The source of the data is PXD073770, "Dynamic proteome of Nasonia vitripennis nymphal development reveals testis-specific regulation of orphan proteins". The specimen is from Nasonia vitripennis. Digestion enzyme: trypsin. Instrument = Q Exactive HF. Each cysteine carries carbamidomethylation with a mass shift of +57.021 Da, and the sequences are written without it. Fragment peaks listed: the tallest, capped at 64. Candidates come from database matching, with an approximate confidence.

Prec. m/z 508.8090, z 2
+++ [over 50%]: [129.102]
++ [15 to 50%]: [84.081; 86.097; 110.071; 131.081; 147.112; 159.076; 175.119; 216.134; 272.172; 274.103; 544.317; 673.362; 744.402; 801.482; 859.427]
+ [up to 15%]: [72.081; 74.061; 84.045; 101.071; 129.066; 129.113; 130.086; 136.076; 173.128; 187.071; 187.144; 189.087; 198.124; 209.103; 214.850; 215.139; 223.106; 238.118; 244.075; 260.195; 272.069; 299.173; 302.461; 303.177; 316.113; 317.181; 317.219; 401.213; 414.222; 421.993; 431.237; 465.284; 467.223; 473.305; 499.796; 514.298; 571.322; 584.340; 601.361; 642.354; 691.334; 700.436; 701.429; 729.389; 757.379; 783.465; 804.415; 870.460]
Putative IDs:
1) SKTVQGVGLK (99%)
Mods: none
Theoretical neutral mass: 1015.6026 Da
Matched intensity: 52%
Bond coverage: 8 of 9
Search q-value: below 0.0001
Neutral mass: 1015.603 Da
Assigned peaks:
mz,ion
72.08,Imm-V
74.06,Imm-T
84.05,Imm-Q-NH3
84.08,Imm-K-NH3
86.10,Imm-L/I
101.07,Imm-Q
129.10,y1-H2O
130.09,y1-NH3
147.11,y1
198.12,b2-H2O
216.13,b2
260.20,y2
299.17,b3-H2O
317.18,b3
317.22,y3
465.28,y9²⁺
473.31,y5
499.80,p-H2O²⁺
544.32,b5
584.34,y6-NH3
601.36,y6
700.44,y7
783.47,y8-H2O
801.48,y8
Probably co-isolated: SADAELQQR (2+, m/z 509.25): b2 159.08, y1 175.12, b3 274.10, y2 303.18, y3 431.24, y5 673.36, y6 744.40, y7 859.43